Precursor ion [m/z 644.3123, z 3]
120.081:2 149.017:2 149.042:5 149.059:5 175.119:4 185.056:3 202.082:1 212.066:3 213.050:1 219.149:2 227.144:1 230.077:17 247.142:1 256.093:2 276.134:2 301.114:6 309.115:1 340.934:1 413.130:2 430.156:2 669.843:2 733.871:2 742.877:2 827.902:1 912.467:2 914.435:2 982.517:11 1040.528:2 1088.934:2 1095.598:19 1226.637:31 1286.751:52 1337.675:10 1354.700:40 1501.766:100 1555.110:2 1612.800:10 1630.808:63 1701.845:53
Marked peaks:
1501.766	y13+
1630.808	y14+
1701.845	y15+
1354.700	y12+
1226.637	y11+
1095.598	y10+
230.077	b2+
982.517	y9+
1337.675	y12-NH3+
1612.800	y14-H2O+
301.114	b3+
175.119	y1+
212.066	b2-H2O+
430.156	b4+
276.134	int(FQ)
413.130	b4-NH3+
742.877	y13-NH3++
120.081	immonium F
202.082	a2+
213.050	b2-NH3+
Possible identities: {"DNAEFQMLGSEAAVRHR": 0.99}
Monoisotopic mass: 1929.9115 Da | Matched intensity: 80% | Bonds covered: 8 of 16 | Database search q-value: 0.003 | Protein: Disintegrin and metalloproteinase domain-containing protein 8 (ADAM8, P78325) | Species: Homo sapiens

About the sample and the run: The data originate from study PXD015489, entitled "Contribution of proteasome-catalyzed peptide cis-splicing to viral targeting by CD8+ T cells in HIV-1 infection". The sample is from Homo sapiens. The sample: strain: CD4.221 HLA-C*03:03 transfectant; material: B cell line cells; treatment: HIV-1 NL4-3 infection; extract: HLA class I-bound peptides (W6/32 immunoprecipitation). Digestion: none; peptides measured without protease treatment. Note that the instrument was Orbitrap Fusion Lumos.